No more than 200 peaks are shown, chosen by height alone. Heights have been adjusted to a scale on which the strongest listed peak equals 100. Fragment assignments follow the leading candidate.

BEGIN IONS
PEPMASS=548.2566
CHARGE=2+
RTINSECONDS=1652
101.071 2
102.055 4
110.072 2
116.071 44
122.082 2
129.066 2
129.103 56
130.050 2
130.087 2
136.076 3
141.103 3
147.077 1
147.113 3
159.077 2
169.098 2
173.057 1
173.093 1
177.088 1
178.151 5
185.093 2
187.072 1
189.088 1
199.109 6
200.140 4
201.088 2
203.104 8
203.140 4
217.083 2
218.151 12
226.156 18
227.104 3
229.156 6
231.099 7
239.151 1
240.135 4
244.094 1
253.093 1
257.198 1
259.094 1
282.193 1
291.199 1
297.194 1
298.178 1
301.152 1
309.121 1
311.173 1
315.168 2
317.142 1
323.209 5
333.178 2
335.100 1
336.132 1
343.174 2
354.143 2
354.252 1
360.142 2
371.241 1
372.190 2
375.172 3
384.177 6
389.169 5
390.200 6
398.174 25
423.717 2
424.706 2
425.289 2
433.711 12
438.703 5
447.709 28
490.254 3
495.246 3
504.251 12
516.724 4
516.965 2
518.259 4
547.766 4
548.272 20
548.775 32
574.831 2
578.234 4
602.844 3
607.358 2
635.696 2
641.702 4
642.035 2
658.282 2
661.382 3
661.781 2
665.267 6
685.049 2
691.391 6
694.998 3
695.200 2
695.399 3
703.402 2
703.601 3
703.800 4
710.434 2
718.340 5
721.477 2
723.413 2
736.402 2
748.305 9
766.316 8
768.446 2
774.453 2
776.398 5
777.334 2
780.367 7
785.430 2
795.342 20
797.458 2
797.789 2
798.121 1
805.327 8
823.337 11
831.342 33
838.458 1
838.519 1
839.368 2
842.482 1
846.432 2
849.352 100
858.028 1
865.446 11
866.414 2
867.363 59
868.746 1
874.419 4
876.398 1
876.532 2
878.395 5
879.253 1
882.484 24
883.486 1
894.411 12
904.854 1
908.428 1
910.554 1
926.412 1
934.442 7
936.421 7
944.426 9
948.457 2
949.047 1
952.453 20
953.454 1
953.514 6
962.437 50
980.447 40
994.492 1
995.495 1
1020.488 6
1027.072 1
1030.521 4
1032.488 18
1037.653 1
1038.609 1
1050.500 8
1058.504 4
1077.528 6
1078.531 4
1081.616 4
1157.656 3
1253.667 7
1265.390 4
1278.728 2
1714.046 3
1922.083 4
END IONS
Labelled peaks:
116.071: y1+
229.156: y2+
217.083: b2+
354.143: b3+
578.234: b5+
665.267: b6+
766.316: b7+
867.363: b8+
980.447: b9+
336.132: b3-H2O+
748.305: b7-H2O+
849.352: b8-H2O+
962.437: b9-H2O+
189.088: a2+
839.368: a8+
952.453: a9+
102.055: imm(E)
110.072: imm(H)
953.454: a9+ isotope
Candidates: {"SEHSHSTTLP": "98%"}
Precursor error: -0.6 ppm
Taxon: Homo sapiens
Measured neutral mass: 1094.499 Da
Order taken from the database: S1-E2, S4-H5
Apparently also in the isolation window: TEEEKNFKA/2 at m/z 548.27, with y2+ 218.151, b2+ 231.099, b3+ 360.142, y5+ 607.358, y6+ 736.402, y7+ 865.446, b7+ 878.395, y8+ 994.492

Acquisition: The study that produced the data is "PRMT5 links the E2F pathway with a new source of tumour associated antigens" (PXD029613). The sample comes from Homo sapiens. Data were acquired on peptides that had not been treated with a protease. Measurements were performed with Orbitrap Fusion Lumos as the instrument.